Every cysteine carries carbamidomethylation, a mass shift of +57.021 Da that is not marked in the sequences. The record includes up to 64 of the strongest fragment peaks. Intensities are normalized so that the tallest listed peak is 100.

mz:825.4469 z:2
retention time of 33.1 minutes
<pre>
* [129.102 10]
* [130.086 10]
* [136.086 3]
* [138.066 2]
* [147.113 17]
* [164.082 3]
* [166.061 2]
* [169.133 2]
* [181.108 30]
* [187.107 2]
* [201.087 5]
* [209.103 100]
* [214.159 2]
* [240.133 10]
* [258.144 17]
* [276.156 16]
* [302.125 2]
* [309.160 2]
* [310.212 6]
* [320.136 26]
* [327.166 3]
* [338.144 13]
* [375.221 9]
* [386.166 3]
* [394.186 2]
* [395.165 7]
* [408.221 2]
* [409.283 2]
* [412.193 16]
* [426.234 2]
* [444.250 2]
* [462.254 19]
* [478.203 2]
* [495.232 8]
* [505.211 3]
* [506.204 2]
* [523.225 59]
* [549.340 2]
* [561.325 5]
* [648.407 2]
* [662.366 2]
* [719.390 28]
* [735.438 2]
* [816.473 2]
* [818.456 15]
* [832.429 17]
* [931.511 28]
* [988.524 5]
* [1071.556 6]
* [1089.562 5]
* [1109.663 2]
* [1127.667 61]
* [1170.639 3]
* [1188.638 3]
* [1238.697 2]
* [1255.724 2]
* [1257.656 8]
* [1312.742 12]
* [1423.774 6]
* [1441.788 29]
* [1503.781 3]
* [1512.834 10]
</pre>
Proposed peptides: {"HAEGQPVLVGTVSVEK": 0.99}
Modified residues: none
Elemental formula: C72H120N20O24
Calculated mass: 1648.8784 Da
Precursor mass error: +0.5 ppm
Share of listed intensity explained: 91%
Backbone bonds with an ion: 13 of 15
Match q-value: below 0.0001
Observed mass: 1648.879 Da
Order not fixed by the main ion series: P6-L8
Explained peaks: [(129.102, "y1-H2O"), (130.086, "y1-NH3"), (147.113, "y1"), (181.108, "a2"), (187.107, "VS internal"), (201.087, "AE internal"), (209.103, "b2"), (258.144, "y2-H2O"), (276.156, "y2"), (310.212, "PVL internal"), (320.136, "b3-H2O"), (338.144, "b3"), (375.221, "y3"), (386.166, "AEGQ internal"), (395.165, "b4"), (409.283, "PVLV internal"), (444.250, "y4-H2O"), (462.254, "y4"), (495.232, "a5"), (505.211, "b5-H2O"), (506.204, "b5-NH3"), (523.225, "b5"), (561.325, "y5"), (662.366, "y6"), (719.390, "y7"), (818.456, "y8"), (832.429, "b8"), (931.511, "b9"), (988.524, "b10"), (1071.556, "b11-H2O"), (1089.562, "b11"), (1109.663, "y11-H2O"), (1127.667, "y11"), (1170.639, "b12-H2O"), (1188.638, "b12"), (1238.697, "y12-NH3"), (1255.724, "y12"), (1257.656, "b13-H2O"), (1312.742, "y13"), (1423.774, "y14-H2O"), (1441.788, "y14"), (1503.781, "b15"), (1512.834, "y15")]

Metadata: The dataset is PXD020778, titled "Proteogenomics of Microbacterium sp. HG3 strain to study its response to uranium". The origin of the sample is Microbacterium sp. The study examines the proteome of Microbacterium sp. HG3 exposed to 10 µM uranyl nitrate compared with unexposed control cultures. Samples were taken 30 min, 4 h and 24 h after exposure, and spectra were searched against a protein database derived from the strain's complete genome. Conditions of this sample: strain: HG3. Proteins were cut into peptides with trypsin. Run on Q Exactive HF.